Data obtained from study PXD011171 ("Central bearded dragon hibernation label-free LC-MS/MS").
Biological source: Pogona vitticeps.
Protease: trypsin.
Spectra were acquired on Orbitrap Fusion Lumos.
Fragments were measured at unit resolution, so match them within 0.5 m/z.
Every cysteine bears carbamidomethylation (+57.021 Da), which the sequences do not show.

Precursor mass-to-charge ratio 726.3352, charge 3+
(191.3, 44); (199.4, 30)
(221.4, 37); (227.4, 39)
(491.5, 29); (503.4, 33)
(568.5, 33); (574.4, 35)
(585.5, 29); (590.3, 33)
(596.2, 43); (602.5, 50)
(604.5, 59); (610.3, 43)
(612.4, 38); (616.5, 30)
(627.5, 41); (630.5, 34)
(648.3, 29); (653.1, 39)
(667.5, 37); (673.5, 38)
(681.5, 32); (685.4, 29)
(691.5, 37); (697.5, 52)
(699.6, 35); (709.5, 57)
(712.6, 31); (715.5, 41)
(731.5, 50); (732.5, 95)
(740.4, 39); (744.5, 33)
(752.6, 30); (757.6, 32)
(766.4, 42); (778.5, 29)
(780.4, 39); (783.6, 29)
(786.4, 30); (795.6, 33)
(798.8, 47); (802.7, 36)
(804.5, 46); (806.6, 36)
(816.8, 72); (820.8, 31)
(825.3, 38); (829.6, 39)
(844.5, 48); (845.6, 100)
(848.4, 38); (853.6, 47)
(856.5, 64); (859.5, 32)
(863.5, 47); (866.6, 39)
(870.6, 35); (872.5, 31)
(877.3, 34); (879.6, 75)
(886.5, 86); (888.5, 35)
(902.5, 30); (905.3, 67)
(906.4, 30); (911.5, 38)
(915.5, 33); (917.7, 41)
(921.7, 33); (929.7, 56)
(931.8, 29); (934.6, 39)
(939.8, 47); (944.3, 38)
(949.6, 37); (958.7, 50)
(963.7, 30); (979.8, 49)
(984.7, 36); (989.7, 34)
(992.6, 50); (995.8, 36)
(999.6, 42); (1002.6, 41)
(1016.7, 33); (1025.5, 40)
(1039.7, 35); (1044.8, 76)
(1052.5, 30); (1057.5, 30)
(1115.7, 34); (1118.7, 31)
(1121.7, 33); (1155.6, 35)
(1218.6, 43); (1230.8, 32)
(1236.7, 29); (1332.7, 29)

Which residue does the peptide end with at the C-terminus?
That is lysine (K).

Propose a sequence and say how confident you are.
AFTFDDEDDELFQLKESK
ID confidence: secure, 99%

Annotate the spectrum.
491.5	y4
604.5	y5
732.5	y6
879.6	y7
992.6	y8
1121.7	y9
1236.7	y10
798.8	y13^2
929.7	y15^2
778.5	b13-18^2

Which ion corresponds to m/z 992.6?
m/z 992.6 is due to y8, that is, the last 8 residues (LFQLKESK), charge 1+.

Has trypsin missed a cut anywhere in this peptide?
1, namely after K15.

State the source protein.
Spermatogenesis-defective protein 39 homolog (VIPAS39, A0A6J0TR49), residues 19 to 36.

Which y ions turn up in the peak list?
y4, y5, y6, y7, y8, y9, y10, y13 and y15.